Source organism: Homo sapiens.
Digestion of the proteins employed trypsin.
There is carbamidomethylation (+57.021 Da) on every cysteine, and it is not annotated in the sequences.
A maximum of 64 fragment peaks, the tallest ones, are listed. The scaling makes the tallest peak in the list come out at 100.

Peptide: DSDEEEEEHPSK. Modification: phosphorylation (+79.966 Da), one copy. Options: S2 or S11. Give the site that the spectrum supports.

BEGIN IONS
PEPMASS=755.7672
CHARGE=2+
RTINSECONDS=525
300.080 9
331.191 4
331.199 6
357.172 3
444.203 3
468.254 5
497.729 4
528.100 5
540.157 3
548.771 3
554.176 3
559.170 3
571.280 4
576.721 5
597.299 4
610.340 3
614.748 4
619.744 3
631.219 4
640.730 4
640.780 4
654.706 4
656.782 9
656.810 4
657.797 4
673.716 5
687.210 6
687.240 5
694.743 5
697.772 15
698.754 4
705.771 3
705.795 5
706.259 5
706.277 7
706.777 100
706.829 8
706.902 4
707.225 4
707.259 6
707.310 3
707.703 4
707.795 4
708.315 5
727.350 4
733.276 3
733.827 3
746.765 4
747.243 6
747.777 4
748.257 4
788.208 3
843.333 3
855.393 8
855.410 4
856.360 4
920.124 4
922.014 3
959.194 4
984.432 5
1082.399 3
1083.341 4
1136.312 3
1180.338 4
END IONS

Modification at S2 explains y_3 at 331.199, y_4 at 468.254 and y_7 at 855.393; modification at S11 does not. Site: S2. Peptide: DS[Phospho]DEEEEEHPSK.

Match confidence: 99%
Peak labels: [(331.199, "y_3"), (468.254, "y_4"), (597.299, "y_5"), (855.393, "y_7"), (984.432, "y_8"), (614.748, "y_10^2+"), (1180.338, "b_9"), (300.080, "b_3-98"), (687.210, "b_6-98"), (673.716, "b_11-18^2+"), (706.777, "prec-98^2+"), (746.765, "prec-18^2+"), (747.243, "prec-17^2+")]